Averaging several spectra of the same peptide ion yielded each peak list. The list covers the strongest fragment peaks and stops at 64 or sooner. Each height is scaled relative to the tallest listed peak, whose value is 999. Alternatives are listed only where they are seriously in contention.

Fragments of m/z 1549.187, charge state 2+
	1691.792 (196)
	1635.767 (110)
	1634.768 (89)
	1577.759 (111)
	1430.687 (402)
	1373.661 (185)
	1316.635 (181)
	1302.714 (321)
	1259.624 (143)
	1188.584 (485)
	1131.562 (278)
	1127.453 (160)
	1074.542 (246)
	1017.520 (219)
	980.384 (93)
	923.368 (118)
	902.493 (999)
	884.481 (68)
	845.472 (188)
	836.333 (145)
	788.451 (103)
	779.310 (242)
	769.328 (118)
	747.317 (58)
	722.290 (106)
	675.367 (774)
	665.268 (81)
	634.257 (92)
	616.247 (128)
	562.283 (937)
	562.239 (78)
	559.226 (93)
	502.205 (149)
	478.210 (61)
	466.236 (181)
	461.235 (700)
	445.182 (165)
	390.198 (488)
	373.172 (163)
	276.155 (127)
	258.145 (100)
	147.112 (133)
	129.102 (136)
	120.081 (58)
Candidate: GSGGGFGGGYGSGFGGFGGFGGGAGGGDGGILTANEK 99%
Molecular formula: C134H189N39O47 | Theoretical neutral mass: 3096.3598 Da | Bonds covered: 21 of 36 | Protein: Keratin, type I cytoskeletal 9 (KRT9, P35527) | Position in protein: 118-154 | Protein's organism: Homo sapiens
Fragment matches: y1 (147.112), y2 (276.155), y3 (390.198), y4 (461.235), y5 (562.283), y6 (675.367), y7 (788.451), y8 (845.472), y9 (902.493), y10 (1017.520), y11 (1074.542), y12 (1131.562), y13 (1188.584), y14 (1259.624), y15 (1316.635), y16 (1373.661), y17 (1430.687), y18 (1577.759), y19 (1634.768), y20 (1691.792), b9 (634.257), y1-H2O (129.102), y2-H2O (258.145), y3-NH3 (373.172), y9-H2O (884.481), b6-H2O (445.182), b7-H2O (502.205), b8-H2O (559.226), b9-H2O (616.247), b10-H2O (779.310), b11-H2O (836.333), b12-H2O (923.368), b13-H2O (980.384), b14-H2O (1127.453), imm F (120.081), y19 M+1 (1635.767)

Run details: The sample was taken from Homo sapiens. For these spectra the fragmentation method was HCD.